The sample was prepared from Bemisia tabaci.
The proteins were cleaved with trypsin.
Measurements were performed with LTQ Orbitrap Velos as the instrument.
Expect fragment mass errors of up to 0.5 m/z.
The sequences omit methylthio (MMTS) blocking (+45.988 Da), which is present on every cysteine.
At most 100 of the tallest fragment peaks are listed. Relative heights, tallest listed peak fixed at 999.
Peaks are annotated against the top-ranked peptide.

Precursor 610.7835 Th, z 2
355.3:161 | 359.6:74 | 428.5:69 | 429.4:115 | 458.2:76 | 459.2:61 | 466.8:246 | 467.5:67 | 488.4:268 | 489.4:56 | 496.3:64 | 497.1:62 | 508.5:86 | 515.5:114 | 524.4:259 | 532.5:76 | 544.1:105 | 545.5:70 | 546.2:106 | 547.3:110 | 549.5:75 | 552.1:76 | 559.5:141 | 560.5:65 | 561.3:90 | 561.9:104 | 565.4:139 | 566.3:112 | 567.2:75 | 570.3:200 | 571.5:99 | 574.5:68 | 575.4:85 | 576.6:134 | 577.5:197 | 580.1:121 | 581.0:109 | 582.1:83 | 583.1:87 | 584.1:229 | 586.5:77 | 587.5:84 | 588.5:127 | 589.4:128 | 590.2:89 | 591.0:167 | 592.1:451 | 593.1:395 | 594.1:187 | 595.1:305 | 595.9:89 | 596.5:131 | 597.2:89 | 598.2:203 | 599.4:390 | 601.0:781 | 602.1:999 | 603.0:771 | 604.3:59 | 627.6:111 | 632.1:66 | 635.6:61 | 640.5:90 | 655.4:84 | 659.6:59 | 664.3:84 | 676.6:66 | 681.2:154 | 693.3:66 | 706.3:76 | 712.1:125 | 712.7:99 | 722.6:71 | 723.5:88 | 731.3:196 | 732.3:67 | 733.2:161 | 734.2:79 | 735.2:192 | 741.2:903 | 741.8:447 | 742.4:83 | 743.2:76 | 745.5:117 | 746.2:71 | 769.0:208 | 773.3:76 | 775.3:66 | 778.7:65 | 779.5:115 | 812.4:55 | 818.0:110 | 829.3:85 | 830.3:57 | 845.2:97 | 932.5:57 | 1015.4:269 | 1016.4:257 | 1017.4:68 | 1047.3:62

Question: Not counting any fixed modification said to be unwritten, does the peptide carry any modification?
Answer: Yes. The peptide carries the following: acetylation on the N-terminus.

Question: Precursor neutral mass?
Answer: That works out to 1219.552 Da: (m/z − 1.00728) × 2.

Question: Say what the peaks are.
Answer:
488.4: y4
489.4: y4 13C
602.1: precursor-H2O^2+
731.3: y6
732.3: y6 13C
733.2: b6
734.2: b6 13C
845.2: b7-NH3 or y7
932.5: y8
1047.3: y9

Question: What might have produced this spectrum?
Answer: [+42.0106]-MDSNKDEAIR
Match confidence: high, 99%

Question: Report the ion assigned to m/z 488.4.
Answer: m/z 488.4 represents y4, namely the last 4 residues (EAIR), charge 1+.

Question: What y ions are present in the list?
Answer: y4, y6, y8 and y9.

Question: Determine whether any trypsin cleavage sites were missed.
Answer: Yes: after K5 (1 in all).

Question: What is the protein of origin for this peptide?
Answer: J domain-containing protein (BEMITA_LOCUS6704, A0A9P0F362), residues 1 to 10.